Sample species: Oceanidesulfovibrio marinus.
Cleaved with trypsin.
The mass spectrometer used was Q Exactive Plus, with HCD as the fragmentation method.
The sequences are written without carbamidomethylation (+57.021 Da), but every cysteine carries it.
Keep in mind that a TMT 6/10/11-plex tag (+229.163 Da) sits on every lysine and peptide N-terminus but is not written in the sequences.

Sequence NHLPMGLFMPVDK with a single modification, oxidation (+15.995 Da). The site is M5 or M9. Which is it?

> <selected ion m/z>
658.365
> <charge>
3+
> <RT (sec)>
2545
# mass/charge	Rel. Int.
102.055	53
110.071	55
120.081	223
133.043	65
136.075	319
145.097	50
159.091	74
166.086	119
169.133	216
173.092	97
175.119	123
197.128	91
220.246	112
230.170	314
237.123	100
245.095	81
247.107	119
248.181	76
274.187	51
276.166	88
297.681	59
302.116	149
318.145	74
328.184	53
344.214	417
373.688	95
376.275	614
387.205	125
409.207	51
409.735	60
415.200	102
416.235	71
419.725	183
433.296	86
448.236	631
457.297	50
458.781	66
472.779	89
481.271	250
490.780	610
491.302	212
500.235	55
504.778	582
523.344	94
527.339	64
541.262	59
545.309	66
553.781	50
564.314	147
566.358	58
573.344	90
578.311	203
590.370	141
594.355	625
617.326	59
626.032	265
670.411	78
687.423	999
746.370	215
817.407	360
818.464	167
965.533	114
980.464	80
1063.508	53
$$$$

The modification is located at M5, i.e. NHLPM[Oxidation]GLFMPVDK. It is M5, and not M9, that fits b6++ at 448.236, b7++ at 504.778 and b8++ at 578.311.

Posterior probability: 0.99
Assigned peaks: 110.071 (immonium H) | 120.081 (immonium F) | 169.133 (int PV-CO) | 197.128 (int PV) | 230.170 (whole tag) | 245.095 (int PM[Oxidation]) | 297.681 (b3++) | 302.116 (int PM[Oxidation]G) | 344.214 (b1) | 376.275 (y1) | 409.735 (y5++) | 415.200 (int LPM[Oxidation]G) | 419.725 (b5++) | 448.236 (b6++) | 481.271 (b2) | 491.302 (y2) | 504.778 (b7++) | 566.358 (a3) | 573.344 (y3-NH3) | 578.311 (b8++) | 590.370 (y3) | 594.355 (b3) | 687.423 (y4) | 818.464 (y5) | 965.533 (y6)